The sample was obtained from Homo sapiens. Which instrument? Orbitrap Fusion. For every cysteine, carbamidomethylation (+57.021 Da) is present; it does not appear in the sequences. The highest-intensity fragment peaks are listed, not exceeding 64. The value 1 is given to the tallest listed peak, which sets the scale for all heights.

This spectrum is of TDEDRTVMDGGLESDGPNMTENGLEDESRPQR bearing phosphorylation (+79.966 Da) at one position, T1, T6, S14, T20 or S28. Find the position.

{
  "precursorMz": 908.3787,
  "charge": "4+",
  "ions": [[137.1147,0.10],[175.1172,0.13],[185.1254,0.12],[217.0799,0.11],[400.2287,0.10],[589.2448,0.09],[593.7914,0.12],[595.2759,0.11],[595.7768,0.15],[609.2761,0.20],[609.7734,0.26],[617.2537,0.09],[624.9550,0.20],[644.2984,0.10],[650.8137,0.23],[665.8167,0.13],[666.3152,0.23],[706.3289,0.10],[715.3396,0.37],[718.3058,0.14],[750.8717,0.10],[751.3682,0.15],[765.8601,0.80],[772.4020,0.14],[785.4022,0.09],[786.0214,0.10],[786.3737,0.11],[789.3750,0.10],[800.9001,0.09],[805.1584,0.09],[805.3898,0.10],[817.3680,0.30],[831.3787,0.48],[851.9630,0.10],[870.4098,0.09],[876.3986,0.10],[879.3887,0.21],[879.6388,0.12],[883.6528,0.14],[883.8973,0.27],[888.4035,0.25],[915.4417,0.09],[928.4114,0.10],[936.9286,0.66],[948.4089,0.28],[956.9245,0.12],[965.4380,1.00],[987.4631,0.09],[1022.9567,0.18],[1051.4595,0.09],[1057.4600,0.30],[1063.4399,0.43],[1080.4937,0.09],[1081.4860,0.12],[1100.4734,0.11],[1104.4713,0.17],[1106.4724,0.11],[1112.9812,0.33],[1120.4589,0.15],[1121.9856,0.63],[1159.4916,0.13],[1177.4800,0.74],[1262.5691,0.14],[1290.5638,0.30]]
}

S14 fits y13²⁺ at 765.8601, y16²⁺ at 936.9286 and y17²⁺ at 965.4380; the alternative, T20, fails to. Judged by b9 at 1063.4399, b11 at 1177.4800 and b12 at 1290.5638, the fit is to S14 and not to T6. Evidence: b9 at 1063.4399, b11 at 1177.4800 and b12 at 1290.5638. Fits S14. Does not fit T1. The position is S14, as in TDEDRTVMDGGLES(+79.97)DGPNMTENGLEDESRPQR.

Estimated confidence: firm
Peak identities: y1 175.1172, b2 217.0799, y3 400.2287, b11²⁺ 589.2448, y10²⁺ 593.7914, b5 617.2537, y16³⁺ 624.9550, y11²⁺ 650.8137, y12-H2O²⁺ 706.3289, y12²⁺ 715.3396, b6 718.3058, y13²⁺ 765.8601, y6 772.4020, a7 789.3750, b7 817.3680, y14²⁺ 831.3787, y7-NH3 870.4098, parent-H3PO4⁴⁺ 883.8973, y15²⁺ 888.4035, y16-NH3²⁺ 928.4114, y16²⁺ 936.9286, b8 948.4089, y17-NH3²⁺ 956.9245, y17²⁺ 965.4380, y18²⁺ 1022.9567, y28³⁺ 1057.4600, b9 1063.4399, y19²⁺ 1106.4724, b10 1120.4589, y20-H3PO4²⁺ 1121.9856, b11 1177.4800, a12 1262.5691, b12 1290.5638